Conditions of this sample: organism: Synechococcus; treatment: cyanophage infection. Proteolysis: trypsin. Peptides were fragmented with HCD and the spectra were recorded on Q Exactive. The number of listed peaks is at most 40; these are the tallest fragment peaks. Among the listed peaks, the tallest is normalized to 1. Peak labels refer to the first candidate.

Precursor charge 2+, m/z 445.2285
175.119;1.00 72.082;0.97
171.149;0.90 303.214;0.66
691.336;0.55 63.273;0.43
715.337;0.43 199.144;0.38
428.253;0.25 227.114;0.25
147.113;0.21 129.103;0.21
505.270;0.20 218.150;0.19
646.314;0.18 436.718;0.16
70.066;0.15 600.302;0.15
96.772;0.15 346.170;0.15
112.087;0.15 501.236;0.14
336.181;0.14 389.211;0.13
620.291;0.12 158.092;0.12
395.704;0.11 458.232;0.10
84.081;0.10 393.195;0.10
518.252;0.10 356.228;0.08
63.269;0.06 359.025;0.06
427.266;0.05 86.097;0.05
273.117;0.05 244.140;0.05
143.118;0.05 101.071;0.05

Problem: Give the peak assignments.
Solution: {"y1": 175.119, "V immonium": 72.082, "b6": 715.337, "b2-NH3": 227.114, "y5": 646.314, "precursor-NH3 2+": 436.718, "b5": 600.302, "R-NH3 immonium": 112.087, "b4": 501.236, "y3": 389.211, "y1-NH3": 158.092, "y6-NH3 2+": 393.195, "y4": 518.252, "y2-NH3": 273.117, "b2": 244.140, "Q immonium": 101.071}

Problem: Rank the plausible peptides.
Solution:
1. SRQEVDR, secure

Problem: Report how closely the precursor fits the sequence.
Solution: The m/z should be 445.2279 in theory, so the error is +1.2 ppm.